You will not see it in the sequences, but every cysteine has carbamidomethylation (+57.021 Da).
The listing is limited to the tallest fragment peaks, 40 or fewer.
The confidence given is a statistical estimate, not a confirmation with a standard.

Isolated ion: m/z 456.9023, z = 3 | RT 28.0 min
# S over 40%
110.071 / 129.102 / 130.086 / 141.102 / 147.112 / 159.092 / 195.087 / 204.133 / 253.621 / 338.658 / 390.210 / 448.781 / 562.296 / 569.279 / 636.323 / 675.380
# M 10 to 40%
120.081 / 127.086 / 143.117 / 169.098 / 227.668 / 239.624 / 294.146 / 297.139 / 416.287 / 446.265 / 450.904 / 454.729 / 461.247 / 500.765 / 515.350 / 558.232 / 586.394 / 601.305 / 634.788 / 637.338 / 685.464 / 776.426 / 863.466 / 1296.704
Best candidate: PAAEHSTITAWGK, probability 99%
PTMs: none
Chemical formula: C61H93N17O19
Theoretical neutral mass: 1367.6834 Da
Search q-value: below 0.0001
Cleavage: one end was not made by the enzyme
Order not shown by the fragments: A3-E4
Fragment ions:
imm. H: 110.071
y1-H2O: 129.102
y1-NH3: 130.086
a2: 141.102
y1: 147.112
imm. W: 159.092
b2: 169.098
y2: 204.133
b5++: 253.621
b6++: 297.139
b7-H2O++: 338.658
y3: 390.210
precursor-H2O+++: 450.904
b9++: 454.729
y4: 461.247
y9++: 500.765
y5: 562.296
y12++: 636.323
y6: 675.380
y7: 776.426
y8: 863.466

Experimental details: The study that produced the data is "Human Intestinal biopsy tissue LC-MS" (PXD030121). This one is from Homo sapiens. Sample conditions: material: colon biopsy tissue; clinical group: severe ulcerative colitis; treatment: none (no infliximab history). Protease: trypsin. Fragmentation by HCD; spectra measured on Orbitrap Exploris 480.